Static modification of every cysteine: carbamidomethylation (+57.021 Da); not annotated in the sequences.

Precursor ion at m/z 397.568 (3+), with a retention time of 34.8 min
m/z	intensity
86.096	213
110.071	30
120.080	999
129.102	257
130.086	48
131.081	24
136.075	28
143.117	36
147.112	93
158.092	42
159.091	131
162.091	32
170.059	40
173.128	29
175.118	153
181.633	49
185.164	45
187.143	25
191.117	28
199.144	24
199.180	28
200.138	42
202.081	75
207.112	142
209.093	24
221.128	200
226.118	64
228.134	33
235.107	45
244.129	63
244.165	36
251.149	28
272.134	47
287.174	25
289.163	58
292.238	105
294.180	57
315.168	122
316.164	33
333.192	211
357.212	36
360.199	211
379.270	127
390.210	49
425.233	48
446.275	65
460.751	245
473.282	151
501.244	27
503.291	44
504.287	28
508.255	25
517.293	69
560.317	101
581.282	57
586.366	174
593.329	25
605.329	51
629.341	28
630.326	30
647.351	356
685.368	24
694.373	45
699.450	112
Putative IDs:
- TFDKILIANR: 0.99
Modifications: none | Monoisotopic mass: 1189.6819 Da | Cleavages seen: 6 of 9 | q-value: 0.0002 | Source protein: Propionyl-CoA carboxylase alpha chain, mitochondrial (Pcca, Q91ZA3) | Position in protein: 58-67 | Species: Mus musculus | Observed mass: 1189.682 Da | Stretches of unproven order: T1-K4
What each peak is:
86.096  imm(L/I)
120.080  imm(F)
158.092  y1-NH3
175.118  y1
221.128  a2
244.129  internal DK
272.134  y2-NH3
289.163  y2
357.212  internal DKI
360.199  y3
473.282  y4
586.366  y5
605.329  b5
699.450  y6

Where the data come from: In terms of species, the sample is from Mus musculus. The sample: material: keratinocytes; genotype: Cre-inducible TurboID-MAP3K1 transgenic. The peptides result from digestion with trypsin. Fragmentation: HCD; instrument: Orbitrap Eclipse.